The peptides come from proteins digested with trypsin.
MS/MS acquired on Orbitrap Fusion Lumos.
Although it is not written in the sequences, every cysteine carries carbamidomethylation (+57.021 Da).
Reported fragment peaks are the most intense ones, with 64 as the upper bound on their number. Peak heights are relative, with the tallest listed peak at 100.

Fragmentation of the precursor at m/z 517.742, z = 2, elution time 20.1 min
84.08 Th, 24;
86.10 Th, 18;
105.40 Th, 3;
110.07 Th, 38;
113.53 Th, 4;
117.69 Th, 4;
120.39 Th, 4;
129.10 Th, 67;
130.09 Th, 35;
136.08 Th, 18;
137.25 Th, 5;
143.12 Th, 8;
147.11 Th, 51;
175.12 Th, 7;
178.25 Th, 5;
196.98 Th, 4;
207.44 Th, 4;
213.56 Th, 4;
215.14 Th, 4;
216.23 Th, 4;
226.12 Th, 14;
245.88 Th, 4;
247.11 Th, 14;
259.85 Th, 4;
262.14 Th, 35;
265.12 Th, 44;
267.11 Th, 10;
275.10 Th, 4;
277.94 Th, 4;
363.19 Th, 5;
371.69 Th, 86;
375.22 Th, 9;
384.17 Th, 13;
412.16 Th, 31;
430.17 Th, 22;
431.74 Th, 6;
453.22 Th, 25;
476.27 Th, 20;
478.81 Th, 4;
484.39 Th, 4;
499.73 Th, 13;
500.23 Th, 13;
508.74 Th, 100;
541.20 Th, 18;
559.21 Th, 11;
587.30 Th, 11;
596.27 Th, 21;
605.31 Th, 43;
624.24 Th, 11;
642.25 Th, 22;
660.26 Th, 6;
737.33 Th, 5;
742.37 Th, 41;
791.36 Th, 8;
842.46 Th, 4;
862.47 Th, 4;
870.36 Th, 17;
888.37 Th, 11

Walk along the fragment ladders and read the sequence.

From precursor m/z 517.742 and charge 2+, the neutral mass comes to 1033.469 Da.

y series read C-terminus first; origin at water plus a proton (19.018):
y1 147.11: +128.09 = K
y2 262.14: +115.03 = D
y3 375.22: +113.08 = L/I
y4 476.27: +101.05 = T
y5 605.31: +129.04 = E
y6 742.37: +137.06 = H
From: last y ion; to: whole peptide (MH+); difference: 292.11 = a gap consistent with E + Y

In the b series, reading runs from the N-terminus and begins at a proton (1.007):
b? 430.17: +429.16 = a gap, not read here
b? 559.21: +129.04 = E
b? 660.26: +101.05 = T
b? 888.37: +228.11 = a gap consistent with D + L/I, or E + V, or M + P
(MH+ - H2O) less the final b ion: 128.10 = K

Result: (292.11 Da)HETLDK, incomplete where a mass is shown. Each L may be isoleucine.

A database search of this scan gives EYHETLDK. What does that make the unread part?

292.11 = EY (calculated 292.106)
Whole peptide: calculated 1033.472 Da, measured 1033.469.

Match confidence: firm
Peak annotations: 147.11 y1, 262.14 y2, 375.22 y3, 476.27 y4, 605.31 y5, 742.37 y6, 371.69 y6^2+, 453.22 y7^2+, 430.17 b3, 559.21 b4, 660.26 b5, 888.37 b7, 129.10 y1-H2O, 130.09 y1-NH3, 587.30 y5-H2O, 275.10 b2-H2O, 412.16 b3-H2O, 541.20 b4-H2O, 642.25 b5-H2O, 870.36 b7-H2O, 265.12 a2, 508.74 precursor-H2O^2+, 215.14 internal TL, 267.11 internal HE, 84.08 Imm-K-NH3, 86.10 Imm-L/I, 110.07 Imm-H, 136.08 Imm-Y